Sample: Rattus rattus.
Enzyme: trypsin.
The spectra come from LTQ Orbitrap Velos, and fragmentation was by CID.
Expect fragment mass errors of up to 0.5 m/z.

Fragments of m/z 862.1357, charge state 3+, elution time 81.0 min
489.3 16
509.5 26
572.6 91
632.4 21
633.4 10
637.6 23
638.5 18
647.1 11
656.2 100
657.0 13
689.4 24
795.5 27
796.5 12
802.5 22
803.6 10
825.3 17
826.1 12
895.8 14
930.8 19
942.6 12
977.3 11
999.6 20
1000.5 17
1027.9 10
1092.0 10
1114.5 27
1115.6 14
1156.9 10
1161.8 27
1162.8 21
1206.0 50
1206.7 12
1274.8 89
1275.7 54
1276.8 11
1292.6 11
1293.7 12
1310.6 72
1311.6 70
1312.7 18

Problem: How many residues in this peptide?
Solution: 21 residues in total.

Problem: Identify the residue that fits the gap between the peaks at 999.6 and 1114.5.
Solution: The interval measures 114.9 and matches aspartate (D), residue mass 115.0.

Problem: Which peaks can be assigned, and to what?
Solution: 632.4 [y5] | 795.5 [y6] | 942.6 [y7] | 999.6 [y8] | 1114.5 [y9] | 1310.6 [y11] | 656.2 [y11(2+)] | 489.3 [b2] | 689.4 [b4] | 802.5 [b5] | 509.5 [b7(2+)] | 1161.8 [b9] | 1274.8 [b10] | 895.8 [b15(2+)] | 977.3 [b16(2+)] | 1027.9 [b17(2+)] | 1206.0 [b20(2+)] | 1292.6 [y11-H2O] | 1293.7 [y11-NH3] | 633.4 [y5 iso1] | 796.5 [y6 iso1] | 803.6 [b5 iso1] | 1115.6 [y9 iso1] | 1162.8 [b9 iso1] | 1275.7 [b10 iso1] | 1311.6 [y11 iso1]

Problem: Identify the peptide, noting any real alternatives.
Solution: [+304.2054]-AITVLQSSGLPVDGFYTQEVR
Reliability: almost certain, 99%

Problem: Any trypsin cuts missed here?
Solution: There are none.

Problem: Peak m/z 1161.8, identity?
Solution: Peak at m/z 1161.8, assigned b9: the first 9 residues (AITVLQSSG), charge 1+.

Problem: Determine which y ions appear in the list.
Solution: y5, y6, y7, y8, y9 and y11.

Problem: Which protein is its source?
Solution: Nucleoside-triphosphatase, cancer-related (Ntpcr, A0A8I6GIM3, Rattus norvegicus), residues 83 to 103.